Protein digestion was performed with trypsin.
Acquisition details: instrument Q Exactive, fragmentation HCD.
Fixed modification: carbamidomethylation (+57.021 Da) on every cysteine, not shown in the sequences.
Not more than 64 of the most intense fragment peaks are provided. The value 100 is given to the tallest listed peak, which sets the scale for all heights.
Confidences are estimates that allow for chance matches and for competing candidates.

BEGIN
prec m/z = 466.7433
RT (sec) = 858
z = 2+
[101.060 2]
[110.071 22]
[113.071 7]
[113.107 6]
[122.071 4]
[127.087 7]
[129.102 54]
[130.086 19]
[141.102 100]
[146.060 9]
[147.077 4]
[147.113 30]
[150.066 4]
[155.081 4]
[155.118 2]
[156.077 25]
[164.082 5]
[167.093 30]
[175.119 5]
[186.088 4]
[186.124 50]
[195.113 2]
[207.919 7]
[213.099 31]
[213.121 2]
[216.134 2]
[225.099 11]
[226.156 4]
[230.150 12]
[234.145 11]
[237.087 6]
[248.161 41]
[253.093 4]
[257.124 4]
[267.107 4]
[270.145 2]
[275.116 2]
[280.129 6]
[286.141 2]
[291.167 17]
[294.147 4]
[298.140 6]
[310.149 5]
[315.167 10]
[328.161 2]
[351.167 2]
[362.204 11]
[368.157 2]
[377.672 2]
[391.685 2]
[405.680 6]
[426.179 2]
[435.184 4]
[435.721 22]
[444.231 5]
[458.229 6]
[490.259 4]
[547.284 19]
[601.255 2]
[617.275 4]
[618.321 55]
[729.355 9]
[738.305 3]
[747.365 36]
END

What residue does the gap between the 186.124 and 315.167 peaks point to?
The gap equals 129.043 and corresponds to glutamate (E), which has a residue mass of 129.043.

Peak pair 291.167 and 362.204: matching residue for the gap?
The difference is 71.037, which corresponds to alanine (A), residue mass 71.037.

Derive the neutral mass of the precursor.
931.472 Da, from (m/z − 1.00728) × 2.

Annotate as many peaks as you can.
147.113 = y1, 234.145 = y2, 291.167 = y3, 362.204 = y4, 490.259 = y6, 547.284 = y7, 618.321 = y8, 747.365 = y9, 186.124 = b2, 315.167 = b3, 129.102 = y1-H2O, 130.086 = y1-NH3, 216.134 = y2-H2O, 729.355 = y9-H2O, 298.140 = b3-NH3, 458.229 = precursor-NH3 2+, 186.088 = int AGG, 257.124 = int AGGA

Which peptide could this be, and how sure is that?
GKEAGGAAGSK
Match confidence: secure, 99%

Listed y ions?
y1, y2, y3, y4, y6, y7, y8 and y9.

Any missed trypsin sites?
The count is 1, after K2.

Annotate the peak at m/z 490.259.
That peak, m/z 490.259, is y6: the last 6 residues (GAAGSK), charge 1+.

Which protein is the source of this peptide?
Dermokine (DMKN, Q6E0U4), residues 56 to 66.